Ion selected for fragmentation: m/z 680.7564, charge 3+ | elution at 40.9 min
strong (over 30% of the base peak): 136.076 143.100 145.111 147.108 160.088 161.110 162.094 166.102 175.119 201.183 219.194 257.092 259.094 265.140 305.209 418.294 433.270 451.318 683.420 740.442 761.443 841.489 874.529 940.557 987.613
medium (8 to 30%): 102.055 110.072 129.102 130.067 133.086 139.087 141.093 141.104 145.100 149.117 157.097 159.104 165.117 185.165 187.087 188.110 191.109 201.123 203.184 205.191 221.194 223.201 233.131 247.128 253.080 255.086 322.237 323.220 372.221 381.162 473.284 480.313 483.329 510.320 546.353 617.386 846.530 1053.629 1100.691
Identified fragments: 175.119 [y1 +R], 473.284 [y4 +ALN], 683.420 [y6 +PL], 740.442 [y7 +G], 841.489 [y8 +T], 940.557 [y9 +V], 1053.629 [y10 +L], 433.270 [b1 +[iTRAQ8plex]-Q], 546.353 [b2 +L], 617.386 [b3 +A], 761.443 [b5 +SG], 874.529 [b6 +L], 987.613 [b7 +L], 1100.691 [b8 +L], 846.530 [a6]
Best hit: [iTRAQ8plex]-QLASGLLLVTGPLALNR (high)
Chemical formula: C85[13C]7H162N25[15N]O25; Monoisotopic mass: 2039.2410 Da; Intensity explained: 33%; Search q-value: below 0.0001; Organism: Acanthochromis polyacanthus; Observed mass: 2039.247 Da

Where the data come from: The sample originates from Acanthochromis polyacanthus. Experimental condition: material: whole brain; time: juvenile, 5 weeks old; extract: protein, tryptic peptides, SCX fractionated; mixed channels: control and elevated CO2 (short-term, long-term, inter-generational) for sensitive and tolerant parental phenotypes. Protein digestion was performed with trypsin. Recorded on Q Exactive HF.